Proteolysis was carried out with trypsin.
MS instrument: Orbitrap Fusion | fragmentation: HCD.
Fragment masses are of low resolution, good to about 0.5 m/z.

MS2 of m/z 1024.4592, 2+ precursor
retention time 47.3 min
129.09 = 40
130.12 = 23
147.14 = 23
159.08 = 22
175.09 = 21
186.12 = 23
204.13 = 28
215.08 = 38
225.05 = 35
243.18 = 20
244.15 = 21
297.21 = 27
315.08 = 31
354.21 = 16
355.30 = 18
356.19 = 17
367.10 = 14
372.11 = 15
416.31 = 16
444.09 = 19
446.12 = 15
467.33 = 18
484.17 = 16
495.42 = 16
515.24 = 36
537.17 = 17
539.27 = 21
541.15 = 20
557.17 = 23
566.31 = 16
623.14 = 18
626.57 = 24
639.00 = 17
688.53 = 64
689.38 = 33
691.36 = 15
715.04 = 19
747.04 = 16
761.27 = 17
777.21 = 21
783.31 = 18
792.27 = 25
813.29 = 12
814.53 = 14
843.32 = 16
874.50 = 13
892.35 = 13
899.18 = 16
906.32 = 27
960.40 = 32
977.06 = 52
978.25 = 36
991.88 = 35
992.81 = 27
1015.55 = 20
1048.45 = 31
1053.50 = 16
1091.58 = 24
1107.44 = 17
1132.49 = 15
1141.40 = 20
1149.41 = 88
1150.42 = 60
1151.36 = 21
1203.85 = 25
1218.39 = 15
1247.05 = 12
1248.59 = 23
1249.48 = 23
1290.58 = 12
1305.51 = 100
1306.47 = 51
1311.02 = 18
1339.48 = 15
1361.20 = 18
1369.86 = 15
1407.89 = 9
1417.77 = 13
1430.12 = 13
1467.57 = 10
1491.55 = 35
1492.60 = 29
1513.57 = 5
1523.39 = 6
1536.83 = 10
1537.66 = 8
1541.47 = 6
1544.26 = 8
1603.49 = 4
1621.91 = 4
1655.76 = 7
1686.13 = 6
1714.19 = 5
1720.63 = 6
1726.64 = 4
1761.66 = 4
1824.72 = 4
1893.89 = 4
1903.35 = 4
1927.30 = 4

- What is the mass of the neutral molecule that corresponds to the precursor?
  Take the m/z, subtract 1.00728, multiply what remains by 2, and you get 2046.904 Da.

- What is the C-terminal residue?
  K (lysine).

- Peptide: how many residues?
  It contains 18 residues.

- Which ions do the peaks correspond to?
  147.14: y1 +K
777.21: y6
906.32: y7 +E
1048.45: y9 +AA
1149.41: y10 +T
1248.59: y11 +V
1305.51: y12 +G
1491.55: y13 +W
372.11: b3 +EIE
557.17: b5 +GQ
129.09: y1-H2O
244.15: y2-NH3
566.31: y10-H2O^2+
225.05: b2-H2O
354.21: b3-H2O
539.27: b5-H2O
783.31: b7-NH3
1053.50: b10-H2O
215.08: a2
243.18: b2 or y2-H2O
1015.55: precursor-H2O^2+
159.08: W immonium
1150.42: y10 isotope
1249.48: y11 isotope
1306.47: y12 isotope
1492.60: y13 isotope

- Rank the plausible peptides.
  - EIEGQWGVTAAEEEEENK: very high, 99%

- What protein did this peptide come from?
  Gamma-tubulin complex component 3 (Tubgcp3, P58854), residues 812 to 829.

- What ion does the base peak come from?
  For m/z 1305.51, the assignment is y12: the last 12 residues (GVTAAEEEEENK), charge 1+.

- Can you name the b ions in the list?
  b3 and b5.

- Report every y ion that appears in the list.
  y1, y6, y7, y9, y10, y11, y12 and y13.